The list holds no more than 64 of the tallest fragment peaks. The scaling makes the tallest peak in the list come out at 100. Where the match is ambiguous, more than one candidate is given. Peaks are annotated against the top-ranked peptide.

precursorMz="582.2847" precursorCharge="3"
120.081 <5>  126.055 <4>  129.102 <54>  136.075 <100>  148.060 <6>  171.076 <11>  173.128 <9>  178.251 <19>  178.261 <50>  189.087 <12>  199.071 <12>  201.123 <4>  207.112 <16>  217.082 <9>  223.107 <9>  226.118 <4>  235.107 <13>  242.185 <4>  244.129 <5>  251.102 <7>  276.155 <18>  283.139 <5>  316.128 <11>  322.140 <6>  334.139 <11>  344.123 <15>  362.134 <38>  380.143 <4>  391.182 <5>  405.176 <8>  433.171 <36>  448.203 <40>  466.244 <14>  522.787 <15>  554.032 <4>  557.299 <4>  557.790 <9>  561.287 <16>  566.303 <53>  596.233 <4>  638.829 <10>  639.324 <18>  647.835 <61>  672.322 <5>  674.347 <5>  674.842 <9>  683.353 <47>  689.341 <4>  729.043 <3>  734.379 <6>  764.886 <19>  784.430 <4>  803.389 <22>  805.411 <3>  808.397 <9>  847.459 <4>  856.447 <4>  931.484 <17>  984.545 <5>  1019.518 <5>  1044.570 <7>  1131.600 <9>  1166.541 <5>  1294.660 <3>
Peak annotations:
y_1 +E	148.06
y_2 +K	276.16
y_3 +D	391.18
y_4 +G	448.20
y_5 +I	561.29
y_6 +Q	689.34
y_7 +N	803.39
y_8 +K	931.48
y_8²⁺	466.24
y_9 +L	1044.57
y_9²⁺	522.79
y_10 +S	1131.60
y_10²⁺	566.30
y_11 +Y	1294.66
y_11²⁺	647.84
y_12²⁺ +A	683.35
y_13²⁺ +Y	764.89
y_14²⁺ +S	808.40
b_2 +ES	217.08
b_3 +Y	380.14
y_6-NH3	672.32
y_10-H2O²⁺	557.30
y_10-NH3²⁺	557.79
y_11-H2O²⁺	638.83
y_11-NH3²⁺	639.32
y_12-H2O²⁺	674.35
y_12-NH3²⁺	674.84
b_2-H2O	199.07
b_3-H2O	362.13
b_4-H2O	433.17
b_5-H2O	596.23
b_10-H2O	1166.54
a_2	189.09
SL-CO internal	173.13
SL internal	201.12
YA-CO internal	207.11
SY-CO internal	223.11
YA internal	235.11
LK internal	242.19
DK internal	244.13
SY internal	251.10
SYA internal	322.14
Imm-Y	136.08
Proposed sequence: ESYAYSLKNQIGDKE
ID confidence: 0.99
Matched intensity: 75%; Cleavages seen: 14 of 14; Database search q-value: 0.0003; Source protein: Endoplasmic reticulum chaperone BiP (HSPA5, P11021); Position in protein: 566-580; Species: Homo sapiens; Measured neutral mass: 1743.832 Da

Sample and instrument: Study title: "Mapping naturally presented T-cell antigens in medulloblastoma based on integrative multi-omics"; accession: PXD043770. This sample is of Homo sapiens origin. The sample: material: brain tumor tissue; clinical group: medulloblastoma; extract: HLA class II immunoprecipitation (Tü39 and L243). Undigested sample; no protease applied. Fragment spectra were generated by HCD and measured on Orbitrap Fusion Lumos.